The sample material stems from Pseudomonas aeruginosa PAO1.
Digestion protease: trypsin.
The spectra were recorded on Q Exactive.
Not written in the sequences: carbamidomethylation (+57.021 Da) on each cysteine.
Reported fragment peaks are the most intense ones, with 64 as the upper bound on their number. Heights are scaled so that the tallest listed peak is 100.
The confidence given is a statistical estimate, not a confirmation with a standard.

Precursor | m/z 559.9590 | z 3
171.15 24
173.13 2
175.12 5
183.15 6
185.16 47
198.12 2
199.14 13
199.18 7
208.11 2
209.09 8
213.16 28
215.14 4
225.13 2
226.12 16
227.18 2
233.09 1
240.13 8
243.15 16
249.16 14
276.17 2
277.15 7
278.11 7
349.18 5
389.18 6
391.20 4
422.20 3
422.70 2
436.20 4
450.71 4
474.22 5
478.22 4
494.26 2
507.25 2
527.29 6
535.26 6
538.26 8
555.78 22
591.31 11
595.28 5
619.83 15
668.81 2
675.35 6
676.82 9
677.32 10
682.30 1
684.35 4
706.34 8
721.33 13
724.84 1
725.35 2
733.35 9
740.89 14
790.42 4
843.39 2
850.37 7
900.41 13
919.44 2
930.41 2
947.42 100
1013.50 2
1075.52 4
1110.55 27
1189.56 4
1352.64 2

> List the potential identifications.
1. VLIYNKPEGEVCTR (prob. 99%)

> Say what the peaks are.
175.12 [y1] | 185.16 [a2] | 199.18 [internal LI-CO] | 213.16 [b2] | 227.18 [internal LI] | 243.15 [internal NK] | 249.16 [internal IY-CO] | 276.17 [y2] | 277.15 [internal IY] | 278.11 [internal YN] | 391.20 [internal IYN] | 436.20 [y3] | 474.22 [y8²⁺] | 535.26 [y4] | 538.26 [y9²⁺] | 595.28 [y10²⁺] | 676.82 [y11²⁺] | 677.32 [y11²⁺ isotope] | 721.33 [y6] | 733.35 [y12²⁺] | 850.37 [y7] | 947.42 [y8] | 1075.52 [y9] | 1189.56 [y10]
Likely also present: VVLEKPIGHDLESSR/3 at m/z 560.31, with 199.14 [b2] | 349.18 [y3] | 478.22 [y4] | 591.31 [y5] | 706.34 [y6] | 843.39 [y7] | 900.41 [y8] | 1013.50 [y9] | 1110.55 [y10]